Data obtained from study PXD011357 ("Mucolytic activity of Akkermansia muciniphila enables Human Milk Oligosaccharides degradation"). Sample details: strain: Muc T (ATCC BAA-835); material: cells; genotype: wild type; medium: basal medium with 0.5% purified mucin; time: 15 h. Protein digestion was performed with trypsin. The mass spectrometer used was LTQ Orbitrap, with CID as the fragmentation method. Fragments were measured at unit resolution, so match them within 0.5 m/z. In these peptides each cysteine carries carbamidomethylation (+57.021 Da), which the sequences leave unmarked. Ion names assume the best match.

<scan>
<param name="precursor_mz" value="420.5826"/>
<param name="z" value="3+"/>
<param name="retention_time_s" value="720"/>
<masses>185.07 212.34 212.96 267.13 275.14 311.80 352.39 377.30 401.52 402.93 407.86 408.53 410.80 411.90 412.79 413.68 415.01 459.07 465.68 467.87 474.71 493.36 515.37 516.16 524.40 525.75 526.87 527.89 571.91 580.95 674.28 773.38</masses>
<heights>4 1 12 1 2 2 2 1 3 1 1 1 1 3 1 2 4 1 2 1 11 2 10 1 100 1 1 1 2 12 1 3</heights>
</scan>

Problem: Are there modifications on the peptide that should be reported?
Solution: Modifications to report: none.

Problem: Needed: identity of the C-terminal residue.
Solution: K, that is, lysine.

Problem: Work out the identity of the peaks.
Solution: a2 = 185.07; b2 = 212.96; y8++ = 474.71; b9++ = 493.36; y9-H2O++ = 515.37; y9++ = 524.40; y10++ = 580.95

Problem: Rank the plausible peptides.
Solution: VLVTVSDRDKK (confidence 99%)

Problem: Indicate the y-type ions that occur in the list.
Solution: y8, y9 and y10.

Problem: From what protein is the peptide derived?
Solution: Carbamoyl phosphate synthase large chain (carB_2, A0A6N2T1A2), residues 937 to 947 (not unique: other genes encoding it, 1).